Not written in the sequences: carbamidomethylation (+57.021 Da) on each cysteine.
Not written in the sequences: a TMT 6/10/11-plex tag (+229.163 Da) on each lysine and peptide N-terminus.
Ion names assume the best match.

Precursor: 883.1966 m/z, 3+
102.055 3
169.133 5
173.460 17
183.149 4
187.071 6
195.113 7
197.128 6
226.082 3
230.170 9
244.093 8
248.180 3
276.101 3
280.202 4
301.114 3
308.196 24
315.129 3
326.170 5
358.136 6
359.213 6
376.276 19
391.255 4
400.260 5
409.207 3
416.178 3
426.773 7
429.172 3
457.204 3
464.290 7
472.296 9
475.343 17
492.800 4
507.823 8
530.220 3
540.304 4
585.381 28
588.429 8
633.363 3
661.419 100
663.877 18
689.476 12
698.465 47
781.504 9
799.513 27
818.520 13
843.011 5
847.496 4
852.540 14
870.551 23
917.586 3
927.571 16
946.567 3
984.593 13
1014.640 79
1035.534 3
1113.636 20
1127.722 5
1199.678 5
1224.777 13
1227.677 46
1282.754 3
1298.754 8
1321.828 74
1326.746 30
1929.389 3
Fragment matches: immonium E = 102.055, VP-CO internal = 169.133, GE internal = 187.071, PP internal = 195.113, VP internal = 197.128, EN-H2O internal = 226.082, cleaved tag = 230.170, EN internal = 244.093, GEN internal = 301.114, PPI internal = 308.196, AGGE internal = 315.129, PVE internal = 326.170, GGEN internal = 358.136, b(1) = 359.213, y(1) = 376.276, b(2) = 472.296, y(2) = 475.343, y(7)++ = 507.823, PVETL internal = 540.304, b(3) = 585.381, y(3) = 588.429, PPIPVE internal = 633.363, y(10)++ = 661.419, y(4) = 689.476, b(4) = 698.465, b(5)-H2O = 781.504, b(5) = 799.513, y(5) = 818.520, b(6)-H2O = 852.540, b(6) = 870.551, y(6) = 917.586, b(7) = 927.571, b(8) = 984.593, y(7) = 1014.640, b(9) = 1113.636, y(8) = 1127.722, a(10) = 1199.678, y(9) = 1224.777, b(10) = 1227.677, a(11) = 1298.754, y(10) = 1321.828, b(11) = 1326.746
Possible sequences:
1) EILITAGGENVPPIPVETLVK: 99%
PTMs: only the fixed ones; Elemental formula: C116[13C]8H209N25[15N]2O35; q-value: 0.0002; Species: Homo sapiens; Precursor neutral mass: 2646.568 Da

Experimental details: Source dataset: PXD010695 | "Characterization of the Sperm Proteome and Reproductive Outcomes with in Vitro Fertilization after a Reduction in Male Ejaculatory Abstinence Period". Derived from Homo sapiens. Experimental condition: material: sperm from semen; clinical group: normal. Protease for the digest: trypsin. Setup: Orbitrap Fusion, HCD.